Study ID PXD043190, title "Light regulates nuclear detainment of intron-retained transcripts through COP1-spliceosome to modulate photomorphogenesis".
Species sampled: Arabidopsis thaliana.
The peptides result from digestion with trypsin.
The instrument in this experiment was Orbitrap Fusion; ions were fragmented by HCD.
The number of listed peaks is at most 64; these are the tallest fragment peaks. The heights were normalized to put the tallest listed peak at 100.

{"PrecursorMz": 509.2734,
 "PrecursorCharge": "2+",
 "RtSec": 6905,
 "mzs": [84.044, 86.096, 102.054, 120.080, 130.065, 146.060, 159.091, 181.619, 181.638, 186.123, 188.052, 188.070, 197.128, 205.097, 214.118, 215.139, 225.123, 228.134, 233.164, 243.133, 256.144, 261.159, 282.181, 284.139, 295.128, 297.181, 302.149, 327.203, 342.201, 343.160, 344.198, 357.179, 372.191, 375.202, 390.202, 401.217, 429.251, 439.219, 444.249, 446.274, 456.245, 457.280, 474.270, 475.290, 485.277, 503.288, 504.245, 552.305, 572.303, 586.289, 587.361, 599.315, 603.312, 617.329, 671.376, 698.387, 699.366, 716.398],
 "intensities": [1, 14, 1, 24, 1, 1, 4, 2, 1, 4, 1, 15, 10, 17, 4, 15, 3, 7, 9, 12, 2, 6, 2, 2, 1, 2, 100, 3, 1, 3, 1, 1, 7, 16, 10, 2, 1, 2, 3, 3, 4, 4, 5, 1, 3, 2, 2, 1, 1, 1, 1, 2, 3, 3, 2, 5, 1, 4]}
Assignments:
- y1 +W, 205.097
- y2 +P, 302.149
- y3 +V, 401.217
- b2 +EL, 243.133
- b3 +F, 390.202
- b4 +I, 503.288
- b5 +N, 617.329
- b6 +V, 716.398
- y2-H2O, 284.139
- b2-H2O, 225.123
- b3-H2O, 372.191
- b4-H2O, 485.277
- b5-H2O, 599.315
- b6-H2O, 698.387
- b6-NH3, 699.366
- a1, 102.054
- a2, 215.139
- a4, 475.290
- int(NV-CO), 186.123
- int(VP), 197.128
- int(NV), 214.118
- int(IN), 228.134
- int(LF-CO), 233.164
- int(LF), 261.159
- int(INV), 327.203
- int(FIN), 375.202
- int(FINV), 474.270
- imm. E-H2O, 84.044
- imm. L/I, 86.096
- imm. F, 120.080
- imm. W, 159.091
Matches:
1. ELFINVPW (prob. 99%)
Mods: none; Calculated monoisotopic mass: 1016.5331 Da; Error: -0.9 ppm; Matched intensity: 82%; Observed mass: 1016.532 Da; Specificity: one end was not made by the enzyme; Order not fixed by the main ion series: E1-L2